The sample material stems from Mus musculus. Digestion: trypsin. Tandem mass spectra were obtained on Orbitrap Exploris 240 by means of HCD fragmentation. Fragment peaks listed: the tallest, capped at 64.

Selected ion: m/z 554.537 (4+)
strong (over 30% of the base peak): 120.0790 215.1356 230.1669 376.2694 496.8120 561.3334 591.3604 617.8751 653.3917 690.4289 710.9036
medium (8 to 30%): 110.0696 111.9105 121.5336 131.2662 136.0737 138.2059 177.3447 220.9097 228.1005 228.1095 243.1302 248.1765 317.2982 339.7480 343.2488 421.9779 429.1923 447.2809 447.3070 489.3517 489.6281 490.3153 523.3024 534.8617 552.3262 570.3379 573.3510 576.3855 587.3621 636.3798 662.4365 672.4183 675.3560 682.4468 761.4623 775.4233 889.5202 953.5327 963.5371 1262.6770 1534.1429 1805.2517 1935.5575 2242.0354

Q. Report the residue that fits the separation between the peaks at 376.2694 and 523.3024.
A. For a gap of 147.0330, the match is methionine (M) with oxidation, with residue mass 147.0354.

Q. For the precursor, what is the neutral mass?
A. From (m/z − 1.00728) × 4 we get 2214.119 Da.

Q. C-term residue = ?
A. Lysine (K)

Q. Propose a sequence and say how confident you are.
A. (tmt)-IFTVAQMDDNSIQM(ox)K(tmt) (98%)

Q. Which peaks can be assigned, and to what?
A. {"376.27": "y_1", "120.08": "immonium F", "230.17": "intact tag", "591.36": "b_3", "690.43": "b_4", "587.36": "y_3-CH4SO", "523.30": "y_2", "343.25": "b_1", "761.46": "b_5", "573.35": "b_3-H2O", "490.32": "b_2", "672.42": "b_4-H2O", "662.44": "a_4", "889.52": "b_6"}

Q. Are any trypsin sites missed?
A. There are none.

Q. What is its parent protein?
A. Solute carrier family 12 member 4 (Slc12a4, Q9JIS8), residues 878 to 892; number of other genes with the same peptide: 1.

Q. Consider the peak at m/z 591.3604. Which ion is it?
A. The peak at m/z 591.3604 belongs to b_3, i.e. the first 3 residues (IFT), charge 1+.

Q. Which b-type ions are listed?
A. b1, b2, b3, b4, b5 and b6.